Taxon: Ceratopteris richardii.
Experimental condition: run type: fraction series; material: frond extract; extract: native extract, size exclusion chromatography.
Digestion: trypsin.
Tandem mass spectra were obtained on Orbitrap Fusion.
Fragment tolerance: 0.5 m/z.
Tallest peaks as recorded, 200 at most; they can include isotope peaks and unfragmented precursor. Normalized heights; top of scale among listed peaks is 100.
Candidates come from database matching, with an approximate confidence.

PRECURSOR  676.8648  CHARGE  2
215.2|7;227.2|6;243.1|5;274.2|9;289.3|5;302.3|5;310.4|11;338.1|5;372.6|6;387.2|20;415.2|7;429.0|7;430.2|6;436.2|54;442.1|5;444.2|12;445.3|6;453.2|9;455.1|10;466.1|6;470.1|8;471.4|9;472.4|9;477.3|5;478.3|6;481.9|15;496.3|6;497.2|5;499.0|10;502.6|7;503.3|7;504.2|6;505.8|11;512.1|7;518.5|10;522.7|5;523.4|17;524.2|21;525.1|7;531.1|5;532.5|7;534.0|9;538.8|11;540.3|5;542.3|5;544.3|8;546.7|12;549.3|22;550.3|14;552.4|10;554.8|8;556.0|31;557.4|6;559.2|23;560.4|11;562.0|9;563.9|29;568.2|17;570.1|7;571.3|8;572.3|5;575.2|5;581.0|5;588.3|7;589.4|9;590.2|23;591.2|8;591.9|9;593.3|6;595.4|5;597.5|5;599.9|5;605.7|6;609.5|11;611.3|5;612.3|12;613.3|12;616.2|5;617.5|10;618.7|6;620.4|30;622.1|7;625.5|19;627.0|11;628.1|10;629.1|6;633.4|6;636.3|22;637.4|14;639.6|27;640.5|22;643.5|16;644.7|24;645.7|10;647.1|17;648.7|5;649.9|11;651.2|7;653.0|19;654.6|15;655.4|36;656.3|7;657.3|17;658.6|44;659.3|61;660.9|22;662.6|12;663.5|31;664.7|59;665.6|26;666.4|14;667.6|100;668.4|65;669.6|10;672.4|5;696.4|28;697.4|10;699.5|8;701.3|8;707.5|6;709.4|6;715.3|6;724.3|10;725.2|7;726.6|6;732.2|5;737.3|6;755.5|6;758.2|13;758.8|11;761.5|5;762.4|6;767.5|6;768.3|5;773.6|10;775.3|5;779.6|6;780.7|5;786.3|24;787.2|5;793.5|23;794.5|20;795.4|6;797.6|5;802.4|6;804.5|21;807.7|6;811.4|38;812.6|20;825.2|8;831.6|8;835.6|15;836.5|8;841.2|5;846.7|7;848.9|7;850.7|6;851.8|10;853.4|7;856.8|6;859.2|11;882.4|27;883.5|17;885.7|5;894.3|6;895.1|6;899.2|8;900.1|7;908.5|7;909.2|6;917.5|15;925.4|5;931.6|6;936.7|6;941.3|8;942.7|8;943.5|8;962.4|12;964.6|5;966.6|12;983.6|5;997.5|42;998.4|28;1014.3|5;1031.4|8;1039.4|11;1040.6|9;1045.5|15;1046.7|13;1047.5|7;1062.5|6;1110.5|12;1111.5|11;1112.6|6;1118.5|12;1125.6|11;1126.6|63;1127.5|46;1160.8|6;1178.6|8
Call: LLSGM[+15.9949]YLGDIVR [leaning, 65%]; or LISGM[+15.9949]YLGDIVR [doubtful, 35%]
I/L variants: identical fragment masses.
Observed mass: 1351.715 Da
Fragment matches, assuming the first: 227.2 b2, 274.2 y2, 387.2 y3, 559.2 y5, 560.4 y5 iso1, 620.4 y11^2, 667.6 p-H2O^2, 672.4 y6, 835.6 y7, 836.5 y7 iso1, 1039.4 y9, 1126.6 y10, 1127.5 y10 iso1, 1178.6 b11